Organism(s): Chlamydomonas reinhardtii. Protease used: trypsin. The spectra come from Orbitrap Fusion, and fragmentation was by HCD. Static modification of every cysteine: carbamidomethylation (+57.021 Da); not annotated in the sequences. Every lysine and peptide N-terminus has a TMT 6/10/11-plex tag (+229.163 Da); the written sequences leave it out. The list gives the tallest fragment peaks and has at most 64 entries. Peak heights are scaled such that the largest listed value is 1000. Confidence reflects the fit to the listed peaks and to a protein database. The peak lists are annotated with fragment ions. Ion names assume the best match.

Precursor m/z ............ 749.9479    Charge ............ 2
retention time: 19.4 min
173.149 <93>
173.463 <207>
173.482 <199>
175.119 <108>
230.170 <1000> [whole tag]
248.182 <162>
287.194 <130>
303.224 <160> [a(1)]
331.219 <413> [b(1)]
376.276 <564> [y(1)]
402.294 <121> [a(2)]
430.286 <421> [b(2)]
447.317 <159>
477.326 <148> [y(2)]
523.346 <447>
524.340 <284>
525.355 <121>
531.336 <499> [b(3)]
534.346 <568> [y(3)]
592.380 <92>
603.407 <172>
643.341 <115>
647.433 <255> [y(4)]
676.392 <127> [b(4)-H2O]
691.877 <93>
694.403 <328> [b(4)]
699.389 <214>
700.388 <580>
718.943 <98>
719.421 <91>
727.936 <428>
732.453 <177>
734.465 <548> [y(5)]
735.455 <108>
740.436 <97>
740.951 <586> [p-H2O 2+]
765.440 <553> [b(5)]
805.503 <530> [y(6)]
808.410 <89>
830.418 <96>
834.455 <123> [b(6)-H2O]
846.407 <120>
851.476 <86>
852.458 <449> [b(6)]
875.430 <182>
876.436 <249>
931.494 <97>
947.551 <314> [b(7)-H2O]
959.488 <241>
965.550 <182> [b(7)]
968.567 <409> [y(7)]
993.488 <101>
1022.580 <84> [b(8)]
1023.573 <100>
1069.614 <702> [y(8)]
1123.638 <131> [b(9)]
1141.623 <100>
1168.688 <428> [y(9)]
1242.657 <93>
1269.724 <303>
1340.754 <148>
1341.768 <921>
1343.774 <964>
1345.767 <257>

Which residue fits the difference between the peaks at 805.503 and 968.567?
With a residue mass of 163.063, tyrosine (Y) matches the gap of 163.064.

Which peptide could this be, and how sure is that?
TVTYASIGTK
Confidence: secure

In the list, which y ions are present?
y1, y2, y3, y4, y5, y6, y7, y8 and y9.